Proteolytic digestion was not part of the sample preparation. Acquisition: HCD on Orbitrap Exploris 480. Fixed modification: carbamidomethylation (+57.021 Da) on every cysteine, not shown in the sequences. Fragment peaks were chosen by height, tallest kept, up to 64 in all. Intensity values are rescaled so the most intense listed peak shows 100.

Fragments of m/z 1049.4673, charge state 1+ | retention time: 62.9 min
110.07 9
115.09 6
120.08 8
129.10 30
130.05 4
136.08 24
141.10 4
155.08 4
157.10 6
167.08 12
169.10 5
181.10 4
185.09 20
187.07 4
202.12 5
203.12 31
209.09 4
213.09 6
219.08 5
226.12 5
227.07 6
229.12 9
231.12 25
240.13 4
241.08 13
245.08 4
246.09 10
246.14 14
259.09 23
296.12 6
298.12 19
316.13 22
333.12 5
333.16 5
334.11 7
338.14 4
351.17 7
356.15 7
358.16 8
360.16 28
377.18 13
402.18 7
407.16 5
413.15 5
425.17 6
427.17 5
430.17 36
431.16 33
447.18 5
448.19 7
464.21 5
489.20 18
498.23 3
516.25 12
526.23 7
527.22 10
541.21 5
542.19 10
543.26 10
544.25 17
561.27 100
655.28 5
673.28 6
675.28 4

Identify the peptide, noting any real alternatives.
{"MVEEPSMNL": 0.99}

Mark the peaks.
561.27 (y5) | 430.17 (int. PSMN) | 203.12 (a2) | 360.16 (b3) | 231.12 (b2) | 316.13 (int. PSM) | 298.12 (int. PSM-H2O) | 489.20 (b4) | 544.25 (y5-NH3) | 246.14 (y2) | 377.18 (y3) | 543.26 (y5-H2O) | 358.16 (int. VEE) | 356.15 (int. EEP) | 655.28 (b6-H2O) | 464.21 (y4) | 333.12 (int. SMN) | 338.14 (int. EEP-H2O)

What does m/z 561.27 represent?
The ion observed at m/z 561.27 is y5. It represents the last 5 residues (PSMNL), charge 1+.